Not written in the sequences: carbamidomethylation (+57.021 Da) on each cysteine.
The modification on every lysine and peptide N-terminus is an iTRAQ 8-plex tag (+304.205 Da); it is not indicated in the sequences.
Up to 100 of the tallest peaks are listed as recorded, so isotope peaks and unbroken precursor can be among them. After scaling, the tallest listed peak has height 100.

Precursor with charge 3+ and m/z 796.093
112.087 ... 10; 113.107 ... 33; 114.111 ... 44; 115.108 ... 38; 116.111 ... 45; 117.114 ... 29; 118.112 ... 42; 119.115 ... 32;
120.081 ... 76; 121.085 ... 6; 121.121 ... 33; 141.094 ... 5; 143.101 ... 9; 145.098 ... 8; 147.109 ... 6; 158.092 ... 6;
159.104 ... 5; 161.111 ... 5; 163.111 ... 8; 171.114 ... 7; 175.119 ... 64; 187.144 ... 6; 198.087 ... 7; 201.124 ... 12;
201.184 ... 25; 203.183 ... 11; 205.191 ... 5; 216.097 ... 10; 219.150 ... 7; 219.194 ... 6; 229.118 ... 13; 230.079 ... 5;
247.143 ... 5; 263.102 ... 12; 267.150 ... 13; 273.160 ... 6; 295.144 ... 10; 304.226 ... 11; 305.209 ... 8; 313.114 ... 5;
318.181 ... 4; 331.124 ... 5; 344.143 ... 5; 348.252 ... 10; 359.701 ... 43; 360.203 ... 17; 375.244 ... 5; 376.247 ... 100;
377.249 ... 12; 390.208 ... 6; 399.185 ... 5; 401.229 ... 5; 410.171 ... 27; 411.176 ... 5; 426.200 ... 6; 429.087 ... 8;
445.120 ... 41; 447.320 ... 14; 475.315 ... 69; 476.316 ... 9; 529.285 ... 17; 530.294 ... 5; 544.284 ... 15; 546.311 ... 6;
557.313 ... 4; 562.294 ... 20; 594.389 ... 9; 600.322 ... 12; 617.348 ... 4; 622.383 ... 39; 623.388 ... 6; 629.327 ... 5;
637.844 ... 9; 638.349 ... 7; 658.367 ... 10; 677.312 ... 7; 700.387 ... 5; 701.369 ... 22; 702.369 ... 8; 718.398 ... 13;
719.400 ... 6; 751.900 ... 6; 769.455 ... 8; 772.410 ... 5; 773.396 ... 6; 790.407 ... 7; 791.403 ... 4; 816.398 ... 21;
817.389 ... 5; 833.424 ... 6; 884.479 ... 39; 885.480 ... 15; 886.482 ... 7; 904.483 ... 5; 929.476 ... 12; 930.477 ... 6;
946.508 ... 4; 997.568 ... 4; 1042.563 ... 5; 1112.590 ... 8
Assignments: y1 = 175.119 | y5 = 546.311 | y6 = 617.348 | y7 = 718.398 | y7++ = 359.701 | y8 = 833.424 | y9 = 946.508 | y12++ = 637.844 | y14++ = 751.900 | b1 = 376.247 | b2 = 475.315 | b3 = 622.383 | b4 = 769.455 | b5 = 884.479 | b6 = 997.568 | b7 = 1112.590 | y1-NH3 = 158.092 | y3-NH3 = 401.229 | y5-NH3 = 529.285 | y6-NH3 = 600.322 | y7-H2O = 700.387 | y7-NH3 = 701.369 | y8-NH3 = 816.398 | y9-NH3 = 929.476 | y10-NH3 = 1042.563 | y12-NH3++ = 629.327 | a1 = 348.252 | a2 = 447.320 | a3 = 594.389 | internal-NT-H2O = 198.087 | internal-DL-CO = 201.124 | internal-NT = 216.097 | internal-VF-CO = 219.150 | internal-DL = 229.118 | internal-DN = 230.079 | internal-VF = 247.143 | internal-FD = 263.102 | internal-FF-CO = 267.150 | internal-FF = 295.144 | internal-DNT-H2O = 313.114 | internal-DNT = 331.124 | internal-DLD = 344.143 | internal-FFD = 410.171 | imm. R-NH3 = 112.087 | tag ion = 305.209 | tag reporter = 113.107 | tag reporter = 114.111 | tag reporter = 115.108 | tag reporter = 116.111 | tag reporter = 117.114 | tag reporter = 118.112 | tag reporter = 119.115 | tag reporter = 121.121 | y7++ iso1 = 360.203 | b1 iso1 = 377.249 | internal-FFD iso1 = 411.176 | b2 iso1 = 476.316 | y5-NH3 iso1 = 530.294 | b3 iso1 = 623.388 | y12++ iso1 = 638.349 | y7-NH3 iso1 = 702.369 | y7 iso1 = 719.400 | y8-NH3 iso1 = 817.389 | b5 iso1 = 885.480 | b5 iso2 = 886.482 | y9-NH3 iso1 = 930.477
Match: AVFFDLDNTLIDTAGASRR [99%]
PTMs: only the fixed ones | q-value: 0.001 | Source protein: N-acylneuraminate-9-phosphatase (Nanp, Q5M969) | Residues: 8-26 | Measured neutral mass: 2385.257 Da | Residues whose order the peaks leave open: N8-L10, G15-R18

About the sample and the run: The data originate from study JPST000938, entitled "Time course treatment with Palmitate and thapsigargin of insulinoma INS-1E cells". The sample is from Rattus rattus. Conditions of this sample: material: INS-1E insulinoma cells; strain: INS-1E. The sample was digested using trypsin. Mass spectrometer LTQ Orbitrap Velos, fragmentation HCD.